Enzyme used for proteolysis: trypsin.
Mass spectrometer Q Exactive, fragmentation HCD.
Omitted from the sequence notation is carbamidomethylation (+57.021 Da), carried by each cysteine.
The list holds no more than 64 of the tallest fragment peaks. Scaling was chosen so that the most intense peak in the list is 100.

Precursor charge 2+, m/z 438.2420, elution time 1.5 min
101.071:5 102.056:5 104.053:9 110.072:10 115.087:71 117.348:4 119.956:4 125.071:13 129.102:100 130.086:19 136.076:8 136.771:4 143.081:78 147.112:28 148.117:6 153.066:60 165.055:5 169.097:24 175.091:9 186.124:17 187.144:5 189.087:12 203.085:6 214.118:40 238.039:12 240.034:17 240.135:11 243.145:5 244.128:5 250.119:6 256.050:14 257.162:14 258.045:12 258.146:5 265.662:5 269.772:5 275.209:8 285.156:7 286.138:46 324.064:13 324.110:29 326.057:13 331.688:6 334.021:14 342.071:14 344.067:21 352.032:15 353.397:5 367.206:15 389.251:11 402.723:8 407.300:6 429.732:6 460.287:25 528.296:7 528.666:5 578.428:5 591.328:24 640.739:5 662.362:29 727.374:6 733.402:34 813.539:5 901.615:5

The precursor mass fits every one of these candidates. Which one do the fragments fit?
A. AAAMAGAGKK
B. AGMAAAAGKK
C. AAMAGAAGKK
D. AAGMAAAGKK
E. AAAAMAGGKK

E fits best.

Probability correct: 0.99
Ion assignments: y1-18 = 129.102, b2 = 143.081, a2 = 115.087, b3 = 214.118, y8 = 733.402, y7 = 662.362, y1 = 147.112, y5 = 460.287, y6 = 591.328, y1-17 = 130.086, a3 = 186.124, y8^2+ = 367.206, a4 = 257.162, b2-18 = 125.071, y4 = 389.251, internal AM-28 = 175.091, M immonium = 104.053, y2 = 275.209, y9^2+ = 402.723, b4 = 285.156, y7^2+ = 331.688, prec-17^2+ = 429.732, y1 iso1 = 148.117, internal AM = 203.085, internal GGK = 243.145